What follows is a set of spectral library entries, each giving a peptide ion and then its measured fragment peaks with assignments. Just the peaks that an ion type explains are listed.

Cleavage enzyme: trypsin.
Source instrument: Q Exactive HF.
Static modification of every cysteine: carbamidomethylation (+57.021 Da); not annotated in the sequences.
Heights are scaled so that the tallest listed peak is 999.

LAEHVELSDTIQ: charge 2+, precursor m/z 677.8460
BEGIN PEAKS
101.071, 52 [imm(Q)]
110.071, 52 [imm(H)]
130.050, 611 [y1-NH3+]
147.076, 999 [y1+]
260.160, 126 [y2+]
267.108, 34 [int EH]
286.104, 44 [int SDT-H2O]
304.114, 29 [int SDT]
423.234, 43 [a4+]
451.229, 120 [b4+]
522.302, 75 [a5+]
539.266, 29 [b10-H2O++]
548.267, 66 [b10++]
550.297, 210 [b5+]
792.424, 200 [b7+]
861.447, 43 [b8-H2O+]
879.456, 79 [b8+]
994.481, 143 [b9+]
1077.519, 240 [b10-H2O+]
1095.526, 125 [b10+]
1190.603, 38 [b11-H2O+]
END PEAKS
Confidence: 0.99